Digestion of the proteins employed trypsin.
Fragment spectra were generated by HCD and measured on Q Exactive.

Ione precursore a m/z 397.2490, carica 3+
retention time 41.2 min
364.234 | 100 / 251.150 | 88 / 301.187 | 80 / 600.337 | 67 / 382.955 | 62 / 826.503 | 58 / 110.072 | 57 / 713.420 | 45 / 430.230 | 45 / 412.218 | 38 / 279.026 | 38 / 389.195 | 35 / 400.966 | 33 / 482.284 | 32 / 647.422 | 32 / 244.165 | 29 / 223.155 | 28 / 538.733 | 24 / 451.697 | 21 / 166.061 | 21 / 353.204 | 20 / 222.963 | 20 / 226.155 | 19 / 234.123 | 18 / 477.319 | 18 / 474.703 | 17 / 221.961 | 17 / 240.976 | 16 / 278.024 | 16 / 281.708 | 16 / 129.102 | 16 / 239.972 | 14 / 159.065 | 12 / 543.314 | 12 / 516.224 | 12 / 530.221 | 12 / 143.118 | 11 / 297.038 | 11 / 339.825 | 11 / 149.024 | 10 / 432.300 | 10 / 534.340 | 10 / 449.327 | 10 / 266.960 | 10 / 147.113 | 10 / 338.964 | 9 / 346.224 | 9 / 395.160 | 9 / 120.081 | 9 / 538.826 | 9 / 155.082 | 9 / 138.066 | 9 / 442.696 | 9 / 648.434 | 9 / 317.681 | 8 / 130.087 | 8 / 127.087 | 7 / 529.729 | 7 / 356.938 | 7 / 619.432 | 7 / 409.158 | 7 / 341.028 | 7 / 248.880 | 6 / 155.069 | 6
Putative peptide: ILHLLGLEGPK
Est. probability: 99%
Alternative assignments: none close
PTMs: none
Molecular formula: C56H96N14O14
Explained intensity: 58%
Measured neutral mass: 1188.725 Da
Residues the ladder does not order: none
Fragment annotation: {"y1": 147.113, "y2": 244.165, "y3": 301.187, "y4": 430.230, "y5": 543.314, "y6": 600.337, "y7": 713.420, "y8": 826.503, "y9++": 482.284, "y10++": 538.826, "b3": 364.234, "b4": 477.319, "b6": 647.422, "y1-H2O": 129.102, "y1-NH3": 130.087, "y2-H2O": 226.155, "y4-H2O": 412.218, "b3-H2O": 346.224, "a4": 449.327, "a6": 619.432, "int GP-CO": 127.087, "int GP": 155.082, "int LH-CO": 223.155, "int LH": 251.150, "imm. H": 110.072}